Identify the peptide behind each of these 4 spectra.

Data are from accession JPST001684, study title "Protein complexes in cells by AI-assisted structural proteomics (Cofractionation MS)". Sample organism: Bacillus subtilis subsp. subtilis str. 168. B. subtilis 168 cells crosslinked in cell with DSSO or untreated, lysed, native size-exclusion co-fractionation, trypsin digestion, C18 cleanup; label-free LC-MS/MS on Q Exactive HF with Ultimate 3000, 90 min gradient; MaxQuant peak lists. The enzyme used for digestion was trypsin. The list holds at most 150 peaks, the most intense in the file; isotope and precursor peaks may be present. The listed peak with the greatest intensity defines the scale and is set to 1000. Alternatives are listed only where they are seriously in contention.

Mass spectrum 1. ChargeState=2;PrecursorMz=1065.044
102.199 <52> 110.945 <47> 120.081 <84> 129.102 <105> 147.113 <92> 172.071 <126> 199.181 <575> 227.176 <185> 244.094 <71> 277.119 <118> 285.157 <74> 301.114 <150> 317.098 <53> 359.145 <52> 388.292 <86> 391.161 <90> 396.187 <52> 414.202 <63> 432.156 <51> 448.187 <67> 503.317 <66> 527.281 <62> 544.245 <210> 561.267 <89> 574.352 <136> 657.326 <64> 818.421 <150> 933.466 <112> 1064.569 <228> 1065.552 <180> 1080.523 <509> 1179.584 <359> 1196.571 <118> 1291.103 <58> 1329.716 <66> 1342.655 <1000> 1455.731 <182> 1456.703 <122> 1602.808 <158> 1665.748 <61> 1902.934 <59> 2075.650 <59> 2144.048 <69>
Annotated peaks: 147.11 = y1, 388.29 = y3, 503.32 = y4, 574.35 = y5, 818.42 = y7, 933.47 = y8, 1080.52 = y9, 1179.58 = y10, 1342.66 = y11, 1455.73 = y12, 1602.81 = y13, 1902.93 = y16, 227.18 = b2, 527.28 = b5, 129.10 = y1-H2O, 657.33 = b6-NH3, 199.18 = a2, 172.07 = int GN, 244.09 = int NE, 277.12 = int EF, 285.16 = int IGN, 301.11 = int GNE, 391.16 = int NEF, 414.20 = int IGNE, 120.08 = Imm-F
Sequence: IIGNEFIYVFDDEADKLK (prob. 0.99)

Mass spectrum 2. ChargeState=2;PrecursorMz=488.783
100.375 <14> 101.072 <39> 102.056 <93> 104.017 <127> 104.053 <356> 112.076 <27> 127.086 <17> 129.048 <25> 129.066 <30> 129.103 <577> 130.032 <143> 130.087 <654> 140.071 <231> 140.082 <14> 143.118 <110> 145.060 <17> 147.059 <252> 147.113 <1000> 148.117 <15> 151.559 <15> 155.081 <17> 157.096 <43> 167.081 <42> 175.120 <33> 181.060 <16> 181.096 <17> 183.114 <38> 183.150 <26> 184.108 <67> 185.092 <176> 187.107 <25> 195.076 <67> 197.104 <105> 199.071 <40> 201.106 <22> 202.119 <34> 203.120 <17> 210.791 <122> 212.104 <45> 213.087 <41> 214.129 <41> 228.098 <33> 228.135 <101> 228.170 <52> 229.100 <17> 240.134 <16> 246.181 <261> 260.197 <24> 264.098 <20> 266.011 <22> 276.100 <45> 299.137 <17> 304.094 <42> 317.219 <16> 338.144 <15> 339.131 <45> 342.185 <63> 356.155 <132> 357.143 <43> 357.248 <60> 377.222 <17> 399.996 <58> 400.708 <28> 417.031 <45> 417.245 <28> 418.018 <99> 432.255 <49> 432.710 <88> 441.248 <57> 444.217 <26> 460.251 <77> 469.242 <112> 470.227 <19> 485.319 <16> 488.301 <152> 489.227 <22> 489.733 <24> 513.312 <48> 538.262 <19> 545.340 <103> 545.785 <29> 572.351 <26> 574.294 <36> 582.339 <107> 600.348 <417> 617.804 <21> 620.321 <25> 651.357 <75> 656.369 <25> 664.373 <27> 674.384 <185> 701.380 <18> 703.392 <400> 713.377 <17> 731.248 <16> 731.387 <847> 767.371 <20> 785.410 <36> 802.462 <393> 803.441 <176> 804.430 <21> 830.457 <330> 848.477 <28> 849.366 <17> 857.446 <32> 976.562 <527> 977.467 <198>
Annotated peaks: 147.11 = y1, 246.18 = y2, 377.22 = y3, 664.37 = y6, 214.13 = b2, 513.31 = b5, 600.35 = b6, 731.39 = b7, 830.46 = b8, 129.10 = y1-H2O, 130.09 = y1-NH3, 228.17 = y2-H2O, 197.10 = b2-NH3, 582.34 = b6-H2O, 713.38 = b7-H2O, 485.32 = a5, 572.35 = a6, 703.39 = a7, 802.46 = a8, 976.56 = prec, 104.05 = Imm-M, 148.12 = y1+i
Sequence: GRVSLSMVK (prob. 0.99)

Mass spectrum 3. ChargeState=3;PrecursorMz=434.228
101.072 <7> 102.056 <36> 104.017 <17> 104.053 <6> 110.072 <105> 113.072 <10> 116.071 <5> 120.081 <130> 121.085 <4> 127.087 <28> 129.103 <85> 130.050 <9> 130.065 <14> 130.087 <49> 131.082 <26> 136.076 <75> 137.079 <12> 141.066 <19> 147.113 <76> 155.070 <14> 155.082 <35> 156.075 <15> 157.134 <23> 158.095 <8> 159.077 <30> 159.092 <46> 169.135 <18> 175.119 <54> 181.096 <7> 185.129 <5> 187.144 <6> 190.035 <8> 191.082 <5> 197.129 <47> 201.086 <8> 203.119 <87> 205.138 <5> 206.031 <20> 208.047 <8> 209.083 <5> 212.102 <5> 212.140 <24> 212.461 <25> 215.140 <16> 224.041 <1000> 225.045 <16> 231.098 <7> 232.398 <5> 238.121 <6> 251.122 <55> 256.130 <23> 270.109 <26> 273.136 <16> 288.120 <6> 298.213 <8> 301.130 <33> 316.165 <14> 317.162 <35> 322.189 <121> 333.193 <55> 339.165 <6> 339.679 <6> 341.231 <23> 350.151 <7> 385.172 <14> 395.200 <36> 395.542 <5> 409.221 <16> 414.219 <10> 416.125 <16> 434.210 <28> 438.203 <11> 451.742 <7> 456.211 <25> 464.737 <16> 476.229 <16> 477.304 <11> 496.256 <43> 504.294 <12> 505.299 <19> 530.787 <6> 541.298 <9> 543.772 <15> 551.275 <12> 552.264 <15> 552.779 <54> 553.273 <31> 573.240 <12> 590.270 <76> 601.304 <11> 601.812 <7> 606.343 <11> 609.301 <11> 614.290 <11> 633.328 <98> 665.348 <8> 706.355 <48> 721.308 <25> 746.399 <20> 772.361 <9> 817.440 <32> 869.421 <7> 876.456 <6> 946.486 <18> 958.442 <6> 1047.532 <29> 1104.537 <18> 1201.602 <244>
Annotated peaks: 147.11 = y1, 333.19 = y2, 496.26 = y3, 317.16 = y4(2+), 746.40 = y5, 817.44 = y6, 409.22 = y6(2+), 946.49 = y7, 1047.53 = y8, 552.78 = y9(2+), 1201.60 = y10, 601.30 = y10(2+), 197.13 = b2, 129.10 = y1-H2O, 130.09 = y1-NH3, 316.17 = y2-NH3, 464.74 = y7-H2O(2+), 543.77 = y9-H2O(2+), 169.14 = a2, 238.12 = int PGT-H2O, 256.13 = int PGT, 270.11 = int GTE-H2O, 288.12 = int GTE, 322.19 = int ALH, 385.17 = int PGTE, 456.21 = int PGTEA, 102.06 = Imm-E, 110.07 = Imm-H, 136.08 = Imm-Y, 159.09 = Imm-W, 137.08 = Imm-Y+i
Sequence: VPGTEALHYWK (prob. 0.99)

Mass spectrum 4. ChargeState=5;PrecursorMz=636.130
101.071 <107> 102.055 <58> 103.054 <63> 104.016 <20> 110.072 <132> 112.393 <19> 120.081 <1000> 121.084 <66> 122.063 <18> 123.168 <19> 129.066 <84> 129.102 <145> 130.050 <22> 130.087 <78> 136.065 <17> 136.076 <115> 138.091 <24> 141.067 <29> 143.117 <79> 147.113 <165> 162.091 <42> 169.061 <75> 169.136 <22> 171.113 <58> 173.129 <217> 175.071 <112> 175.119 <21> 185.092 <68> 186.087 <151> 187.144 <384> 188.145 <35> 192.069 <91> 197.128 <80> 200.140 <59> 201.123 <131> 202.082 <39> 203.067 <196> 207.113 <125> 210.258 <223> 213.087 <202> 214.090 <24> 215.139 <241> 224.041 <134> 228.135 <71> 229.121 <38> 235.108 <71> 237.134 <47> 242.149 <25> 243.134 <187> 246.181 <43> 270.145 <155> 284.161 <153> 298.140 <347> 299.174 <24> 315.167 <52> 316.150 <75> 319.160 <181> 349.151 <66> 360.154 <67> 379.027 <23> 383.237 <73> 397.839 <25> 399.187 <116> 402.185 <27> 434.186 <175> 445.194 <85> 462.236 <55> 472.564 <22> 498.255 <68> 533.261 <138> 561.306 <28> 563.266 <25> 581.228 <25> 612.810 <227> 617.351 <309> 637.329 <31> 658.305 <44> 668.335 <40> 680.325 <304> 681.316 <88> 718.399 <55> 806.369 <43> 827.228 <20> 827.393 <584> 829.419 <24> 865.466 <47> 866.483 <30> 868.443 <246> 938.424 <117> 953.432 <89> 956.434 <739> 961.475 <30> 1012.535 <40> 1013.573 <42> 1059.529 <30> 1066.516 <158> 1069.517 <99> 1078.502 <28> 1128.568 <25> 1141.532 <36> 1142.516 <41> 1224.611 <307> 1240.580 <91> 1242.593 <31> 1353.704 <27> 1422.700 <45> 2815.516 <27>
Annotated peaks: 147.11 = y1, 246.18 = y2, 383.24 = y3, 617.35 = y5, 718.40 = y6, 865.47 = y7, 1012.54 = y8, 1224.61 = y10, 612.81 = y10(2+), 235.11 = b2, 349.15 = b3, 462.24 = b4, 561.31 = b5, 1141.53 = b10, 129.10 = y1-H2O, 130.09 = y1-NH3, 498.26 = y8-NH3(2+), 668.34 = b12-H2O(2+), 1422.70 = b13-H2O, 207.11 = a2, 315.17 = int SNL, 360.15 = int PDF, 101.07 = Imm-Q, 102.06 = Imm-E, 110.07 = Imm-H, 120.08 = Imm-F, 121.08 = Imm-F+i
Sequence: FSNLVAQHEDVISLTIGQPDFFTPHHVK (prob. 0.99)